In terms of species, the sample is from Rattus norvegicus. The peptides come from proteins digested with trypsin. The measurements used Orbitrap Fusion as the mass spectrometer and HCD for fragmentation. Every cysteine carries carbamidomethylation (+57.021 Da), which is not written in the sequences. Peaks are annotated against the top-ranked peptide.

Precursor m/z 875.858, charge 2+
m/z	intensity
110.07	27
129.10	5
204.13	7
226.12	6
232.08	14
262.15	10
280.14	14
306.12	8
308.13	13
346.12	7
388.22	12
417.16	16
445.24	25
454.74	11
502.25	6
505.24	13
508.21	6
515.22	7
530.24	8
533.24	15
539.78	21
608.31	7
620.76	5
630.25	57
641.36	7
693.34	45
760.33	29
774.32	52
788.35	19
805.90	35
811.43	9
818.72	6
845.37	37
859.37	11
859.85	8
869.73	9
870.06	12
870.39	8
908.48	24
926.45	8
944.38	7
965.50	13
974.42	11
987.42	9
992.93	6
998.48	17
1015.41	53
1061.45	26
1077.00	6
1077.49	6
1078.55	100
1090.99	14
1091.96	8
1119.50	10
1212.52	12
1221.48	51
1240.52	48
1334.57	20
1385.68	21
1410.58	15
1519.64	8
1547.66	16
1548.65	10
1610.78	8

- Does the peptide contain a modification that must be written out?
  No, nothing to report.

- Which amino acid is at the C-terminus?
  The residue is arginine (R).

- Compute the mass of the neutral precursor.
  1749.701 Da. Working: subtract the proton mass 1.00728 from the m/z, then multiply by 2.

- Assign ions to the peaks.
  262.15 = y2, 505.24 = y4, 788.35 = y7, 845.37 = y8, 974.42 = y9, 1061.45 = y10, 1221.48 = y11, 1334.57 = y12, 1519.64 = y14, 760.33 = y14^2+, 232.08 = b2, 417.16 = b4, 530.24 = b5, 502.25 = a5, 346.12 = int. CGQ

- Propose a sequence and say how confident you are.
  #1 ACGQICSEGPGEQDSR, 0.99

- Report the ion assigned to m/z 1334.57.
  The peak at m/z 1334.57 is the ion y12, which here means the last 12 residues (ICSEGPGEQDSR), charge 1+.

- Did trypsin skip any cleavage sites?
  The peptide contains none.